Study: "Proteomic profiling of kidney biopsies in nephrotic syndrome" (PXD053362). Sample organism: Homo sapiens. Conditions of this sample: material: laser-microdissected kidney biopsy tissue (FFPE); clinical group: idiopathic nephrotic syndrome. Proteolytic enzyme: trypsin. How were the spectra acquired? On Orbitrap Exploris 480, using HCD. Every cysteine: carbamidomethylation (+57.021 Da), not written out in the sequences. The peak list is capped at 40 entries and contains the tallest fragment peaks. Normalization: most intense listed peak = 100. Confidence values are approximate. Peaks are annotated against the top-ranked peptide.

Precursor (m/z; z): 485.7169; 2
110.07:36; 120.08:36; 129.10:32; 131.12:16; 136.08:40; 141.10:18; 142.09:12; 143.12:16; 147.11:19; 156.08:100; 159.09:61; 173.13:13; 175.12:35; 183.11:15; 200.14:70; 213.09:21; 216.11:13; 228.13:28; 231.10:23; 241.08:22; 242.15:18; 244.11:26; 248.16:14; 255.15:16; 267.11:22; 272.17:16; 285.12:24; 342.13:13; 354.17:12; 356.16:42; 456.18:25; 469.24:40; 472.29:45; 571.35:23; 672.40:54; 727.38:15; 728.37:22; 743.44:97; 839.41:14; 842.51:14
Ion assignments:
m/z 156.08: y1+
m/z 159.09: imm(W)
m/z 356.16: y3+
m/z 469.24: y4+
m/z 110.07: imm(H)
m/z 285.12: y2+
m/z 231.10: a2+
m/z 267.11: y2-H2O+
m/z 241.08: b2-H2O+
Top candidate: EEGWLAEH (0.98)
Calculated mass: 969.4192 Da | Bond coverage: 4 of 7 | Protein match: Phosphoenolpyruvate carboxykinase, cytosolic [GTP] (PCK1, P35558) | Organism: Homo sapiens | Cleavage: one end was not made by the enzyme | Order taken from the database: E1-W4